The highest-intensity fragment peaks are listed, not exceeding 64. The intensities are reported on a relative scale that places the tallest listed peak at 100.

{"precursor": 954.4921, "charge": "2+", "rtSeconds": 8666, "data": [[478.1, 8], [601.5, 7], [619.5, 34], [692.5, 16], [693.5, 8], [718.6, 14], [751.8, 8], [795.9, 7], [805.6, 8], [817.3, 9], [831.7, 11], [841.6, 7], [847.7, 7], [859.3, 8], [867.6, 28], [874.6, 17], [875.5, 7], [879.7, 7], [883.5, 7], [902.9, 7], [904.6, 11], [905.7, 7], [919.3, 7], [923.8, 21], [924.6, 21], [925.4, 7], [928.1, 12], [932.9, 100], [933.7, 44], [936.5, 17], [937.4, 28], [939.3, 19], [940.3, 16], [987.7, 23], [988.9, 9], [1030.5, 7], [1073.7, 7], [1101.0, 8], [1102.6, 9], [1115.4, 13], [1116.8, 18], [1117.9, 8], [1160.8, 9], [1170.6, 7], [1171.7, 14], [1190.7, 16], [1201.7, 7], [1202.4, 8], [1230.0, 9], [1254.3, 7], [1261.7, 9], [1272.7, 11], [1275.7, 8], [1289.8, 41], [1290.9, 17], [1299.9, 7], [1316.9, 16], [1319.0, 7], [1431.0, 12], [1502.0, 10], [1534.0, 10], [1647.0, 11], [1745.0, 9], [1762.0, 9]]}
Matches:
* [+43.0058]-MTMANSLELRVPFLDK (confidence 0.90)
PTMs: carbamylation on the N-terminus; Calculated mass: 1906.9645 Da; Error: +2.7 ppm; Backbone bonds with an ion: 14 of 15; Protein match: Asparagine synthetase [glutamine-hydrolyzing] 1 (asnB, P54420); Protein positions: 488-503; Protein's organism: Bacillus subtilis; Residues the ladder does not order: P12-F13
Marked peaks:
- 1289.8: b11
- 619.5: y5
- 867.6: y15 2+
- 987.7: y8
- 1116.8: y9
- 1290.9: b11 iso1
- 874.6: y7
- 1190.7: b10
- 1316.9: y11
- 718.6: y6
- 1431.0: y12
- 1647.0: b14
- 1272.7: b11-NH3
- 1502.0: y13
- 1534.0: b13
- 1230.0: y10
- 1745.0: b15-NH3
- 988.9: y8 iso1
- 1762.0: b15
- 817.3: y14 2+
- 1261.7: a11
- 751.8: y13 2+
- 1117.9: y9 iso1
- 1299.9: y11-NH3
- 875.5: y7 iso1
- 601.5: y5-H2O

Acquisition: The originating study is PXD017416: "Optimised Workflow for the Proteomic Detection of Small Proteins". Sample origin: Bacillus subtilis subsp. subtilis str. 168. Sample details: strain: 168 trp+; material: cells; extract: Lys-C digest; method: LTQ Orbitrap Elite, CID. Note that fragmentation was by CID. Low-resolution MS/MS; allow 0.5 m/z on fragment masses.